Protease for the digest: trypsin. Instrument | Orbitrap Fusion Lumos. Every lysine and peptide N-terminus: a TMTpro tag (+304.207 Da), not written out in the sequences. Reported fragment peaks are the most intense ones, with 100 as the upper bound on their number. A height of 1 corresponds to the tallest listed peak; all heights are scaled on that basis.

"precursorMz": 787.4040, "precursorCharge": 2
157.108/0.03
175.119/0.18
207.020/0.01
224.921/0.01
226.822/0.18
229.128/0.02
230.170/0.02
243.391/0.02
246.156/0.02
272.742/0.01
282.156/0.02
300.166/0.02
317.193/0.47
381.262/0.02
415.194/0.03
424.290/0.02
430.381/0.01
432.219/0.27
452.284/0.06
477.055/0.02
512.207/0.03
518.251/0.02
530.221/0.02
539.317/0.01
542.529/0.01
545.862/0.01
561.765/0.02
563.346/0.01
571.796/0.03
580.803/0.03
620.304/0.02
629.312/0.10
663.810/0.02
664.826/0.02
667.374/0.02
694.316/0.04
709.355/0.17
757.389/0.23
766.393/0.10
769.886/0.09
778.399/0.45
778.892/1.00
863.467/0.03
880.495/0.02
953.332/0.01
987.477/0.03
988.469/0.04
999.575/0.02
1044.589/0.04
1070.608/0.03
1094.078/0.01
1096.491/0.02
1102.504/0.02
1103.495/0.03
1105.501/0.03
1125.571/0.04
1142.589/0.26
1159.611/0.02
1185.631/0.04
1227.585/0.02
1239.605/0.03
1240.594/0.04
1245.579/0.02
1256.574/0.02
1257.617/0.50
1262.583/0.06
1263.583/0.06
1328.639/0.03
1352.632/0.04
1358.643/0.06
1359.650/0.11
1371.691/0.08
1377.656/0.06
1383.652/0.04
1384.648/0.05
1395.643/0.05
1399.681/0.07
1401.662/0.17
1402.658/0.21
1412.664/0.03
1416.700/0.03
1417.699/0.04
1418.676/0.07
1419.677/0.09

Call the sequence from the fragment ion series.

The precursor has m/z 787.4040 and charge 2+, which gives a neutral mass of 1572.793 Da.

y ions: C-terminus first, starting mass water plus a proton (19.018):
y1 175.119: +156.101 = R
y2 246.156: +71.037 = A
y3 317.193: +71.037 = A
y4 432.219: +115.026 = D
y6 694.316: +262.097 = possibly D + F, or M + M (order not shown)
Last y -> MH+ (whole peptide): 879.48 = a gap of unknown composition

b ladder from the N-terminus, baseline proton = 1.007:
b1 452.284: +451.277 = F with the terminal +304.21
b2 539.317: +87.033 = S
b3 667.374: +128.057 = Q
b5 880.495: +213.121 = possibly G + R, or N + V (order not shown)
b7 1142.589: +262.094 = possibly D + F, or M + M (order not shown)
b8 1257.617: +115.028 = D
b10 1399.681: +142.064 = maybe A + A
How far from the last b ion to MH+ minus water? 156.11 = R

From these steps alone: FSQ[gap 213.121][gap 262.094]DAAR.

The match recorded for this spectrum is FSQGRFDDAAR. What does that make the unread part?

213.121 = GR (calculated 213.123)
262.094 = FD (calculated 262.095)
The whole peptide comes to 1572.797 Da, against 1572.793 measured.

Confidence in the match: 99%
Labelled peaks: [(157.108, "y1-H2O"), (175.119, "y1"), (229.128, "y2-NH3"), (246.156, "y2"), (300.166, "y3-NH3"), (317.193, "y3"), (415.194, "y4-NH3"), (424.290, "a1"), (432.219, "y4"), (452.284, "b1"), (518.251, "y9++"), (530.221, "y5-NH3"), (539.317, "b2"), (561.765, "y10++"), (571.796, "b7++"), (620.304, "b8-H2O++"), (629.312, "b8++"), (664.826, "b9++"), (667.374, "b3"), (694.316, "y6"), (778.399, "prec-H2O++"), (778.892, "prec-NH3++"), (863.467, "b5-NH3"), (880.495, "b5"), (1105.501, "y10-NH3"), (1125.571, "b7-NH3"), (1142.589, "b7"), (1239.605, "b8-H2O"), (1240.594, "b8-NH3"), (1257.617, "b8"), (1371.691, "a10"), (1399.681, "b10")]